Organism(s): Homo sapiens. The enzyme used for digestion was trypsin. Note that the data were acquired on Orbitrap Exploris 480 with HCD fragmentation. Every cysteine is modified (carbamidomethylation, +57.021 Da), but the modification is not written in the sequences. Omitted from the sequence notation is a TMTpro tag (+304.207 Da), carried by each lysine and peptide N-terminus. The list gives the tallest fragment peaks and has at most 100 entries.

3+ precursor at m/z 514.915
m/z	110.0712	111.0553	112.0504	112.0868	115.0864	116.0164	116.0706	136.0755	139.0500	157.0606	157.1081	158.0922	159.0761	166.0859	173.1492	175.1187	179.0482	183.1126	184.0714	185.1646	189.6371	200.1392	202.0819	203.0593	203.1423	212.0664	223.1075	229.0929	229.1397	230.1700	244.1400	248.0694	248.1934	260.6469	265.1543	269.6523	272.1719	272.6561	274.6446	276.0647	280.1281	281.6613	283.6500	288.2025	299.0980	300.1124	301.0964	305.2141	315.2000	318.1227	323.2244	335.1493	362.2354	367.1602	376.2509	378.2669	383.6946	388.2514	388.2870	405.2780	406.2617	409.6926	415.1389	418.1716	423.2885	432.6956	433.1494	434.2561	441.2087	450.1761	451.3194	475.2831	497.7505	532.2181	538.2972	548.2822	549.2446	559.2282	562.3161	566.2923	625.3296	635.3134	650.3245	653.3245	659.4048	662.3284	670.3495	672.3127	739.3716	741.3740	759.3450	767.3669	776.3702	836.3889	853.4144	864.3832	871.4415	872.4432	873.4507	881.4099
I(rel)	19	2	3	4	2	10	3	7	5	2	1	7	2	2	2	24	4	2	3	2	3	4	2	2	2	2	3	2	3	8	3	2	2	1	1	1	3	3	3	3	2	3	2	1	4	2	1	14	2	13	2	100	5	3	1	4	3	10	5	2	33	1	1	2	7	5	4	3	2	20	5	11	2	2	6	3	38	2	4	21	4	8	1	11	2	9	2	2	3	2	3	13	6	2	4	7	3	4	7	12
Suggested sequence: TCSNNIVDCR (99%)
Elemental formula: C54[13C]7H104N18[15N]2O22S2
Monoisotopic mass: 1541.7251 Da
Matched intensity: 63%
Cleavage: one end was not made by the enzyme
Stretches of unproven order: none
Peak identities: 175.1187 [y1]; 335.1493 [y2]; 450.1761 [y3]; 549.2446 [y4]; 662.3284 [y5]; 776.3702 [y6]; 406.2617 [b1]; 566.2923 [b2]; 653.3245 [b3]; 767.3669 [b4]; 881.4099 [b5]; 157.1081 [y1-H2O]; 158.0922 [y1-NH3]; 318.1227 [y2-NH3]; 433.1494 [y3-NH3]; 532.2181 [y4-NH3]; 759.3450 [y6-NH3]; 548.2822 [b2-H2O]; 635.3134 [b3-H2O]; 864.3832 [b5-NH3]; 378.2669 [a1]; 538.2972 [a2]; 625.3296 [a3]; 739.3716 [a4]; 853.4144 [a5]; 184.0714 [internal SN-H2O]; 202.0819 [internal SN]; 229.0929 [internal NN]; 248.0694 [internal CS]; 276.0647 [internal DC]; 112.0868 [imm. R-NH3]; 305.2141 [whole tag]